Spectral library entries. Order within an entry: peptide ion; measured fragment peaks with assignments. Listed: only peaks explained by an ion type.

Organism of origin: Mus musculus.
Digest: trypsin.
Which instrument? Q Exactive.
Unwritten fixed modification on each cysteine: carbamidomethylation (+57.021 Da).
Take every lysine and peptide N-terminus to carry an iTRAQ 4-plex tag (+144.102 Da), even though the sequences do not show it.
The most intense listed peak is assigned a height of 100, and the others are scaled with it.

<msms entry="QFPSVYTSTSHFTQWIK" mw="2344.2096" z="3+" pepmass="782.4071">
<data>
  <pt mz="110.071" rel_int="73.6" ion="immonium H"/>
  <pt mz="120.081" rel_int="16.3" ion="immonium F"/>
  <pt mz="136.076" rel_int="43.3" ion="immonium Y"/>
  <pt mz="145.109" rel_int="38.5" ion="cleaved tag"/>
  <pt mz="159.092" rel_int="11.0" ion="immonium W"/>
  <pt mz="167.082" rel_int="10.6" ion="int. PS-H2O"/>
  <pt mz="185.092" rel_int="16.1" ion="int. PS"/>
  <pt mz="225.098" rel_int="12.7" ion="int. SH"/>
  <pt mz="230.113" rel_int="12.6" ion="int. TQ"/>
  <pt mz="245.173" rel_int="15.7" ion="a1"/>
  <pt mz="257.140" rel_int="8.9" ion="int. HF-CO"/>
  <pt mz="266.150" rel_int="15.7" ion="int. PSV-H2O"/>
  <pt mz="273.168" rel_int="56.4" ion="b1"/>
  <pt mz="274.187" rel_int="16.7" ion="y1-NH3"/>
  <pt mz="284.160" rel_int="12.2" ion="int. PSV"/>
  <pt mz="285.134" rel_int="13.1" ion="int. HF"/>
  <pt mz="291.215" rel_int="100.0" ion="y1"/>
  <pt mz="404.299" rel_int="54.7" ion="y2"/>
  <pt mz="416.193" rel_int="8.0" ion="int. TQW"/>
  <pt mz="420.236" rel_int="28.3" ion="b2"/>
  <pt mz="586.311" rel_int="14.4" ion="b4-H2O"/>
  <pt mz="590.379" rel_int="37.2" ion="y3"/>
  <pt mz="604.322" rel_int="19.3" ion="b4"/>
  <pt mz="675.395" rel_int="13.3" ion="a5"/>
  <pt mz="685.380" rel_int="20.1" ion="b5-H2O"/>
  <pt mz="701.412" rel_int="16.9" ion="y4-NH3"/>
  <pt mz="703.390" rel_int="42.5" ion="b5"/>
  <pt mz="718.438" rel_int="10.7" ion="y4"/>
  <pt mz="819.486" rel_int="39.6" ion="y5"/>
  <pt mz="866.455" rel_int="20.0" ion="b6"/>
  <pt mz="966.554" rel_int="27.6" ion="y6"/>
  <pt mz="1103.612" rel_int="9.4" ion="y7"/>
</data>
</msms>
Posterior probability: 0.99

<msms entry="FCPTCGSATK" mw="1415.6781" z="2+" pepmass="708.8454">
<data>
  <pt mz="133.043" rel_int="9.8" ion="immonium C(cam)"/>
  <pt mz="145.108" rel_int="72.0" ion="cleaved tag"/>
  <pt mz="171.112" rel_int="6.9" ion="int. PT-CO"/>
  <pt mz="199.107" rel_int="7.1" ion="int. PT"/>
  <pt mz="264.182" rel_int="23.0" ion="a1"/>
  <pt mz="291.215" rel_int="100.0" ion="y1"/>
  <pt mz="292.178" rel_int="45.6" ion="b1"/>
  <pt mz="305.091" rel_int="7.0" ion="int. CGS"/>
  <pt mz="341.127" rel_int="11.9" ion="int. CPT-H2O"/>
  <pt mz="359.138" rel_int="14.0" ion="int. CPT"/>
  <pt mz="392.262" rel_int="64.5" ion="y2"/>
  <pt mz="424.213" rel_int="33.2" ion="a2"/>
  <pt mz="452.208" rel_int="27.4" ion="b2"/>
  <pt mz="463.299" rel_int="32.2" ion="y3"/>
  <pt mz="550.331" rel_int="19.0" ion="y4"/>
  <pt mz="589.344" rel_int="6.6" ion="y5-H2O"/>
  <pt mz="607.353" rel_int="41.7" ion="y5"/>
  <pt mz="650.310" rel_int="6.4" ion="b4"/>
  <pt mz="749.374" rel_int="6.4" ion="y6-H2O"/>
  <pt mz="767.385" rel_int="40.1" ion="y6"/>
  <pt mz="868.432" rel_int="24.0" ion="y7"/>
  <pt mz="947.473" rel_int="11.9" ion="y8-H2O"/>
  <pt mz="965.485" rel_int="65.8" ion="y8"/>
  <pt mz="1125.514" rel_int="19.6" ion="y9"/>
</data>
</msms>
Posterior probability: 0.99

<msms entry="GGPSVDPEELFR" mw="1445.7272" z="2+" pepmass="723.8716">
<data>
  <pt mz="120.081" rel_int="11.1" ion="immonium F"/>
  <pt mz="145.108" rel_int="12.0" ion="cleaved tag"/>
  <pt mz="158.093" rel_int="6.5" ion="y1-NH3"/>
  <pt mz="174.135" rel_int="7.1" ion="a1"/>
  <pt mz="175.119" rel_int="31.2" ion="y1"/>
  <pt mz="202.129" rel_int="7.4" ion="b1"/>
  <pt mz="227.103" rel_int="7.0" ion="int. PE"/>
  <pt mz="259.151" rel_int="8.4" ion="b2"/>
  <pt mz="305.160" rel_int="6.0" ion="y2-NH3"/>
  <pt mz="356.144" rel_int="10.6" ion="int. PEE"/>
  <pt mz="415.242" rel_int="4.8" ion="a4"/>
  <pt mz="425.227" rel_int="5.8" ion="b4-H2O"/>
  <pt mz="435.271" rel_int="8.8" ion="y3"/>
  <pt mz="443.237" rel_int="7.7" ion="b4"/>
  <pt mz="469.230" rel_int="6.0" ion="int. PEEL"/>
  <pt mz="514.311" rel_int="5.4" ion="a5"/>
  <pt mz="524.297" rel_int="6.4" ion="b5-H2O"/>
  <pt mz="542.305" rel_int="5.0" ion="b5"/>
  <pt mz="564.313" rel_int="9.6" ion="y4"/>
  <pt mz="657.334" rel_int="31.6" ion="b6"/>
  <pt mz="773.384" rel_int="5.1" ion="y6-NH3"/>
  <pt mz="790.409" rel_int="100.0" ion="y6"/>
</data>
</msms>
Posterior probability: 0.99